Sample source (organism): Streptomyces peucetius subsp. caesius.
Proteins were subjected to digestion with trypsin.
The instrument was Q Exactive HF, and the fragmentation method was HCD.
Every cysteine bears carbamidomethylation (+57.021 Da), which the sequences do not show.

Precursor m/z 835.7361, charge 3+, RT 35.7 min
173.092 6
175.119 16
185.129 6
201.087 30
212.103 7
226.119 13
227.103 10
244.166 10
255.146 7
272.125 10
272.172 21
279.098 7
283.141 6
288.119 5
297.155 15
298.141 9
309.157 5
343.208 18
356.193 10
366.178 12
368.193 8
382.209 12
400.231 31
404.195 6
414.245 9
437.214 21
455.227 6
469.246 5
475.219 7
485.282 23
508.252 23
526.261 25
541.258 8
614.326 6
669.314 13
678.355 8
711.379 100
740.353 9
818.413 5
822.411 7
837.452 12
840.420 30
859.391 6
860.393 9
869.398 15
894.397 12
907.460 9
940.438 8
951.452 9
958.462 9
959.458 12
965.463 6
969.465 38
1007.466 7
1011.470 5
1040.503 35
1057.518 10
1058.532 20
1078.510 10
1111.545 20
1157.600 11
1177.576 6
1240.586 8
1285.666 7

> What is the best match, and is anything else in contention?
ASAPAGAPAGGVSAEAEAAEEPEAAAPR [almost certain]

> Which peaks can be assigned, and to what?
175.119 y1 | 272.172 y2 | 343.208 y3 | 414.245 y4 | 485.282 y5 | 614.326 y6 | 711.379 y7 | 356.193 y7++ | 840.420 y8 | 969.465 y9 | 1040.503 y10 | 1111.545 y11 | 1240.586 y12 | 455.227 b6 | 526.261 b7 | 907.460 b12 | 255.146 y2-NH3 | 822.411 y8-H2O | 951.452 y9-H2O | 869.398 y18-NH3++ | 212.103 b3-H2O | 309.157 b4-H2O | 437.214 b6-H2O | 508.252 b7-H2O | 173.092 internal AE-CO | 201.087 internal AE | 226.119 internal PAG | 227.103 internal EP | 272.125 internal AEA | 283.141 internal PAGG | 288.119 internal SAE | 297.155 internal APAG | 298.141 internal PEA | 382.209 internal PAGGV

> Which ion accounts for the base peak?
The ion observed at m/z 711.379 is y7. It represents the last 7 residues (PEAAAPR), charge 1+.